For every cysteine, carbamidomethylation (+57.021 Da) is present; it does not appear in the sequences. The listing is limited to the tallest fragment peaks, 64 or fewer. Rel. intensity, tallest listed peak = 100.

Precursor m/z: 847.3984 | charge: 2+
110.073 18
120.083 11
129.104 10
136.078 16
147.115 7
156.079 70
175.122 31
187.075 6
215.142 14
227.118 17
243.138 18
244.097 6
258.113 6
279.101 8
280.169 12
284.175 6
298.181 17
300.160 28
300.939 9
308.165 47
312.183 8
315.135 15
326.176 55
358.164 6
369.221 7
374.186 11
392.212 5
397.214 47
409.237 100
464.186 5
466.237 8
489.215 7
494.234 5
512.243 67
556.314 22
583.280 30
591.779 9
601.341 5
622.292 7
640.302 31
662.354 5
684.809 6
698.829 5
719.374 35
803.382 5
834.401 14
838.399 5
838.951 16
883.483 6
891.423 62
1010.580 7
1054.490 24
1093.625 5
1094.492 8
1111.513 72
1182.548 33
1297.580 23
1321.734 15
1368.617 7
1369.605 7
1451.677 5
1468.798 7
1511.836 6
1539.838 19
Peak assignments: immonium H = 110.07, immonium F = 120.08, immonium Y = 136.08, y1 = 175.12, internal-AD = 187.08, internal-TI = 215.14, internal-DAG = 244.10, internal-ADA = 258.11, internal-DY = 279.10, a3 = 298.18, internal-IAD = 300.16, b3-H2O = 308.17, y2 = 312.18, internal-ADAG = 315.14, b3 = 326.18, a4 = 369.22, y3-NH3 = 392.21, b4 = 397.21, y3 = 409.24, b5-H2O = 494.23, b5 = 512.24, b6 = 583.28, y10^2 = 591.78, b7-H2O = 622.29, b7 = 640.30, y12^2 = 684.81, y5 = 719.37, y6 = 834.40, prec-H2O^2 = 838.40, y7 = 891.42, y8 = 1054.49, y9-NH3 = 1094.49, y9 = 1111.51, y10 = 1182.55, y11 = 1297.58, y12 = 1368.62
Sequence: (-17.03)-QTIADAGYGDYFPHR
Reliability: very strong, 99%
Precursor error: +17.1 ppm | Matched intensity: 73% | Taxon: Brochothrix thermosphacta

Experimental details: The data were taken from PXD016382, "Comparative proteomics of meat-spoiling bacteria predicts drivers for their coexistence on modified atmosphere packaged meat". Sample details: material: bacterial cells; medium: meat simulation medium; time: exponential growth phase. Proteins were proteolysed with trypsin. MS2 spectra: HCD, acquired on Q Exactive HF-X.